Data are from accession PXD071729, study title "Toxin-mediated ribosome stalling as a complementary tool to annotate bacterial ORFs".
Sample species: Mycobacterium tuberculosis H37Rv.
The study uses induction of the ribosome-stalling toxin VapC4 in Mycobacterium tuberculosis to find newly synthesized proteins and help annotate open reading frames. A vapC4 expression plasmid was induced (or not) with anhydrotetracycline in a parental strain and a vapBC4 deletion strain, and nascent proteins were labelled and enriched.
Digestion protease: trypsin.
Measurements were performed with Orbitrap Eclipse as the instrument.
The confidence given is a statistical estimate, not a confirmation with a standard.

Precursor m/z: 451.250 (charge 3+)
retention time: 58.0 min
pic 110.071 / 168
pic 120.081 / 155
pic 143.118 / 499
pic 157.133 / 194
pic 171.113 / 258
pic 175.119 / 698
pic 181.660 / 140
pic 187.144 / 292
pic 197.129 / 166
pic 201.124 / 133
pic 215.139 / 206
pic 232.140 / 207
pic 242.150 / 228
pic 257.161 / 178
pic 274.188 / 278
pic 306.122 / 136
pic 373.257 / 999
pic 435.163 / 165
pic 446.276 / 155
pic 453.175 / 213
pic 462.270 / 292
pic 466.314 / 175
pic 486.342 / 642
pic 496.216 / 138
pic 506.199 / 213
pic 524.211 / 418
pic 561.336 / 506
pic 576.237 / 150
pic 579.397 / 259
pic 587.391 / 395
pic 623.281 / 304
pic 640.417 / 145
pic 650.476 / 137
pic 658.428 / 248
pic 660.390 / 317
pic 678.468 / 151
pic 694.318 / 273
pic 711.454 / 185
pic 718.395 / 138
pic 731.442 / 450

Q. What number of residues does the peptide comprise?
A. It has 13 residues.

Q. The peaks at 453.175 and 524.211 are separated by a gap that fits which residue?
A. Difference 71.036, in line with alanine (A) (residue mass 71.037).

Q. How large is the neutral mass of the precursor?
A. 1350.728 Da, i.e. (m/z − 1.00728) × 3.

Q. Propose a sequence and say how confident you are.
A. EGHEAVAATLVVR
Chance of being right: 99%

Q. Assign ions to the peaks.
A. 175.119 = y_1, 274.188 = y_2, 373.257 = y_3, 486.342 = y_4, 587.391 = y_5, 658.428 = y_6, 453.175 = b_4, 524.211 = b_5, 623.281 = b_6, 694.318 = b_7, 257.161 = y_2-NH3, 640.417 = y_6-H2O, 711.454 = y_7-H2O, 306.122 = b_3-H2O, 435.163 = b_4-H2O, 506.199 = b_5-H2O, 496.216 = a_5, 143.118 = AV-CO internal, 171.113 = AV internal, 187.144 = TL-CO internal, 197.129 = TL-H2O internal, 215.139 = TL internal, 242.150 = AVA internal, 110.071 = immonium H

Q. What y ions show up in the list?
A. y1, y2, y3, y4, y5 and y6.

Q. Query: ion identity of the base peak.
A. That's y_3 at m/z 373.257, in other words the last 3 residues (VVR), charge 1+.

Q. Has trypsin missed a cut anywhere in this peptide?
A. No missed sites.